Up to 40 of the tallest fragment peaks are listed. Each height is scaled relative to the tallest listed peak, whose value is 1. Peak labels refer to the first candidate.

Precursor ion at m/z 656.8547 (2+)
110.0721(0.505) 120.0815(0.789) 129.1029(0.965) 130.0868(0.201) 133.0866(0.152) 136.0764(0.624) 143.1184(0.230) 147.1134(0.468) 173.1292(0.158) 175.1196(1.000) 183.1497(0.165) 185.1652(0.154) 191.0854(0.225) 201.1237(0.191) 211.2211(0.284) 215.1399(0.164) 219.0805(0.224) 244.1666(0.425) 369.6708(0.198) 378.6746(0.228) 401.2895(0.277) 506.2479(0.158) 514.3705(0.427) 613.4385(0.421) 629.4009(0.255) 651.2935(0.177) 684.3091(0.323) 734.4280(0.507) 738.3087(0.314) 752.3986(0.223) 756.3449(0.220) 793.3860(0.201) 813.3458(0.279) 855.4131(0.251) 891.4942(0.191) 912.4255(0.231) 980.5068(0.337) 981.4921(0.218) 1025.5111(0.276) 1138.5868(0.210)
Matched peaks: {"175.1196": "y1 +R", "401.2895": "y3 +LI", "629.4009": "y5 +EV", "891.4942": "y7 +FD", "684.3091": "b6", "813.3458": "b7 +E", "912.4255": "b8 +V", "1025.5111": "b9 +L", "1138.5868": "b10 +I", "120.0815": "Imm-F"}
Interpretation: (-17.03)-QPGRFDEVLIR [confident]
Mods: cyclisation to pyroglutamate on the N-terminus | Intensity explained: 30% | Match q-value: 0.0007 | Source protein: Unconventional myosin-Ic (MYO1C, O00159)

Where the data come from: Sample source (organism): Homo sapiens. Tissue powder lysed in urea/thiourea buffer, ultrafiltration (3-10 kDa and <3 kDa fractions), trypsin digestion, C18 nanoLC, Orbitrap data-dependent MS/MS. The digestion used trypsin. MS instrument: Orbitrap Fusion Lumos.